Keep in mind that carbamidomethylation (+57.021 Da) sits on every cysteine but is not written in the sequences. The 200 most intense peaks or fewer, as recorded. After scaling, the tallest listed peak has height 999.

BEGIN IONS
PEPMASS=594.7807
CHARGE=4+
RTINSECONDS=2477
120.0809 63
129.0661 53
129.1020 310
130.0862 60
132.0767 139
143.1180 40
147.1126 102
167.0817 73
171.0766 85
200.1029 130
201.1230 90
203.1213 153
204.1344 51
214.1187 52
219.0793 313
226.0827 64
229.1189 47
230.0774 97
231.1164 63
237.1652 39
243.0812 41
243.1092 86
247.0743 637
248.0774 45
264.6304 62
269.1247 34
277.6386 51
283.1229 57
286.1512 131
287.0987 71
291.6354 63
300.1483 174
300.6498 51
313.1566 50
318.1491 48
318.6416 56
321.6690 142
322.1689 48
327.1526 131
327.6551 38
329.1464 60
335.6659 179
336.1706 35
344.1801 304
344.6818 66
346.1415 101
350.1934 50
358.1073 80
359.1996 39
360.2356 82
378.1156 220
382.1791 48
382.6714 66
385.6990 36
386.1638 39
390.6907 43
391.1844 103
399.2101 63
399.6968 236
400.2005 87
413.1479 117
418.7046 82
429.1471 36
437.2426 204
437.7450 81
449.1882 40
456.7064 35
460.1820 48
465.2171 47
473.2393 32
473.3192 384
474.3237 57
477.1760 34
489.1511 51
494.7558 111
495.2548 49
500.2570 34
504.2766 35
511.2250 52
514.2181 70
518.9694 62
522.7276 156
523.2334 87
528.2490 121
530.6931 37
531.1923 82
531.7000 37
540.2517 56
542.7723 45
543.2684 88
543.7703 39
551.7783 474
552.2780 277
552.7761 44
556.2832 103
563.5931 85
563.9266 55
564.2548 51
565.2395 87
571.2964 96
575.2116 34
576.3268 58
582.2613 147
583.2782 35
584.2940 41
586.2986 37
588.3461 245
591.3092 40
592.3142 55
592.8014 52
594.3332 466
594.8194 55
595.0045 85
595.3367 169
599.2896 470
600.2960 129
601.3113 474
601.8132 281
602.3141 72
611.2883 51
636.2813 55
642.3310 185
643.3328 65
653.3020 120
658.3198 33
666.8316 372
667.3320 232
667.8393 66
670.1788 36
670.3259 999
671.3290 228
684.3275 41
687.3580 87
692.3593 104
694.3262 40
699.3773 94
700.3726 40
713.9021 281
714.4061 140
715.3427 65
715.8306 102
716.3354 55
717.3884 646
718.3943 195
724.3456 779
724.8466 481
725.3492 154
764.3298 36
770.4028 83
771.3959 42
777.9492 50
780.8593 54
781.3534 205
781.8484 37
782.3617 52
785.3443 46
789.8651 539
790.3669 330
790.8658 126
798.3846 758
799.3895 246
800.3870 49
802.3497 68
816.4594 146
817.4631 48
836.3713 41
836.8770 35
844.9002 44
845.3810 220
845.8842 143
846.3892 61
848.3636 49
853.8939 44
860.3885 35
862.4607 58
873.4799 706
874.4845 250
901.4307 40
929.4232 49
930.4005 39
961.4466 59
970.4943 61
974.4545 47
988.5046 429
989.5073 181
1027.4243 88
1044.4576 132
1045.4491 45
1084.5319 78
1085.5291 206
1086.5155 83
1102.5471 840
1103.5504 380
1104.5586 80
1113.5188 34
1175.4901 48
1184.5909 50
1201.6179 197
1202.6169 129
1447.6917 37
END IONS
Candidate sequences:
1. NQREAAQMDMVNDGVEDLRGK (near certain)
PTMs: none
Precursor mass error: -0.9 ppm
Matched intensity: 79%
Bond coverage: 19 of 20
Protein match: Glutathione S-transferase P 1 (Gstp1, P19157)
Residues: 83-103
Taxon: Mus musculus
Precursor neutral mass: 2375.094 Da
Order not fixed by the main ion series: N1-Q2
Marked peaks: 147.11 [y1] | 204.13 [y2] | 360.24 [y3] | 473.32 [y4] | 237.17 [y4(2+)] | 588.35 [y5] | 717.39 [y6] | 359.20 [y6(2+)] | 816.46 [y7] | 873.48 [y8] | 437.24 [y8(2+)] | 988.50 [y9] | 494.76 [y9(2+)] | 1102.55 [y10] | 551.78 [y10(2+)] | 1201.62 [y11] | 601.31 [y11(2+)] | 666.83 [y12(2+)] | 1447.69 [y13] | 724.35 [y13(2+)] | 789.87 [y14(2+)] | 853.89 [y15(2+)] | 243.11 [b2] | 399.21 [b3] | 528.25 [b4] | 264.63 [b4(2+)] | 599.29 [b5] | 300.15 [b5(2+)] | 670.33 [b6] | 335.67 [b6(2+)] | 798.38 [b7] | 399.70 [b7(2+)] | 929.42 [b8] | 465.22 [b8(2+)] | 1044.46 [b9] | 522.73 [b9(2+)] | 1175.49 [b10] | 129.10 [y1-18] | 130.09 [y1-17] | 699.38 [y6-18] | 350.19 [y6-18(2+)] | 970.49 [y9-18] | 1084.53 [y10-18] | 1085.53 [y10-17] | 542.77 [y10-18(2+)] | 543.27 [y10-17(2+)] | 1184.59 [y11-17] | 592.80 [y11-17(2+)] | 658.32 [y12-17(2+)] | 715.34 [y13-18(2+)] | 715.83 [y13-17(2+)] | 780.86 [y14-18(2+)] | 845.38 [y15-17(2+)] | 226.08 [b2-17] | 382.18 [b3-17] | 511.23 [b4-17] | 582.26 [b5-17] | 291.64 [b5-17(2+)] | 653.30 [b6-17] | 327.15 [b6-17(2+)] | 781.35 [b7-17] | 390.69 [b7-18(2+)] | 391.18 [b7-17(2+)] | 456.71 [b8-17(2+)] | 1027.42 [b9-17] | 514.22 [b9-17(2+)] | 500.26 [a4] | 571.30 [a5] | 642.33 [a6] | 901.43 [a8] | 200.10 [internal-AQ] | 201.12 [internal-VE-28] | 203.12 [internal-MV-28] | 214.12 [internal-VN] | 219.08 [internal-MD-28] | 229.12 [internal-VE] | 230.08 [internal-ND] | 231.12 [internal-MV] | 247.07 [internal-MD] | 286.15 [internal-RE] | 287.10 [internal-NDG] | 329.15 [internal-VND] | 346.14 [internal-DMV] | 378.12 [internal-MDM] | 386.16 [internal-VNDG] | 248.08 [internal-MD 13C] | 300.65 [b5(2+) 13C] | 327.66 [b6-17(2+) 13C] | 336.17 [b6(2+) 13C] | 400.20 [b7(2+) 13C] | 437.75 [y8(2+) 13C] | 474.32 [y4 13C] | 495.25 [y9(2+) 13C] | 523.23 [b9(2+) 13C] | 543.77 [y10-17(2+) 13C] | 552.28 [y10(2+) 13C] | 552.78 [y10(2+) 13C2] | 600.30 [b5 13C] | 601.81 [y11(2+) 13C] | 602.31 [y11(2+) 13C2] | 643.33 [a6 13C] | 667.33 [y12(2+) 13C] | 667.84 [y12(2+) 13C2] | 671.33 [b6 13C] | 716.34 [y13-17(2+) 13C] | 718.39 [y6 13C] | 724.85 [y13(2+) 13C] | 725.35 [y13(2+) 13C2] | 782.36 [b7-17 13C] | 790.37 [y14(2+) 13C] | 790.87 [y14(2+) 13C2] | 799.39 [b7 13C] | 800.39 [b7 13C2] | 817.46 [y7 13C] | 845.88 [y15-17(2+) 13C] | 846.39 [y15-17(2+) 13C2] | 874.48 [y8 13C] | 989.51 [y9 13C] | 1103.55 [y10 13C] | 1104.56 [y10 13C2] | 1202.62 [y11 13C]

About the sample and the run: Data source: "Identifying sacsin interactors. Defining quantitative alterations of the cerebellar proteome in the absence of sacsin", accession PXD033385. Species in the dataset: Homo sapiens and Mus musculus. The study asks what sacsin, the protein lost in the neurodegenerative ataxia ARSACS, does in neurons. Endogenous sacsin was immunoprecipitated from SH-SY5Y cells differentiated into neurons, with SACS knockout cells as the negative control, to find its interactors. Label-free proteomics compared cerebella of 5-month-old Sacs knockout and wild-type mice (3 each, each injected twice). Sample details: strain: C57BL/6; material: cerebellum; genotype: wild type; extract: whole tissue lysate (8 M urea); method: Orbitrap Exploris 480. Digest: trypsin. Dissociation method: HCD.